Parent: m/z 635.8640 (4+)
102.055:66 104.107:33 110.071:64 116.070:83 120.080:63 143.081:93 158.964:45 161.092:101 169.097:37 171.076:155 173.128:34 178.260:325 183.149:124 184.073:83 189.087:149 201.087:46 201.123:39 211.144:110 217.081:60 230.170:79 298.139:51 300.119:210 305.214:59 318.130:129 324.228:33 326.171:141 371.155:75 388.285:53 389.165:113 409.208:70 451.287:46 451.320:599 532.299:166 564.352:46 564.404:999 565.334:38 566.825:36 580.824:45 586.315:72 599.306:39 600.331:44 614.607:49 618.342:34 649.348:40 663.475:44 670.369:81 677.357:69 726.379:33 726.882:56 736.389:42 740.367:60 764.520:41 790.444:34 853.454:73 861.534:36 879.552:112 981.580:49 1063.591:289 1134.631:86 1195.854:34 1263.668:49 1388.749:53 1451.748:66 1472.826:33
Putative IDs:
  STEAPLIIRPDSGNPLDTVLK(+304.21) (confidence 99%)
Mods: a TMTpro tag on K21 | Error: +3.4 ppm | Share of listed intensity explained: 61% | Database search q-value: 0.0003 | Neutral mass: 2539.427 Da
Ion assignments:
102.06 imm E
161.09 a2
169.10 AP internal
171.08 b2-H2O
173.13 TV-CO internal
183.15 PL-CO internal
189.09 b2
201.09 EA internal
201.12 TV internal
211.14 PL internal
217.08 DT internal
298.14 EAP internal
300.12 b3-H2O
305.21 cleaved tag
318.13 b3
324.23 PLI internal
326.17 PLD internal
371.16 b4-H2O
389.17 b4
451.32 y1
564.40 y2
599.31 b6
663.48 y3
726.38 b14++
726.88 b14++ isotope
764.52 y4
861.53 y5-H2O
879.55 y5
981.58 b9
1263.67 b12-NH3
1451.75 b14

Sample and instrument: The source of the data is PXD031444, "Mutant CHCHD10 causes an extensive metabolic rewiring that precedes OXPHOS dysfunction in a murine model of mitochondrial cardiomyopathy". Species sampled: Mus musculus. The sample: material: heart. Proteins were subjected to digestion with trypsin. Data were collected with HCD fragmentation on Orbitrap Fusion Lumos.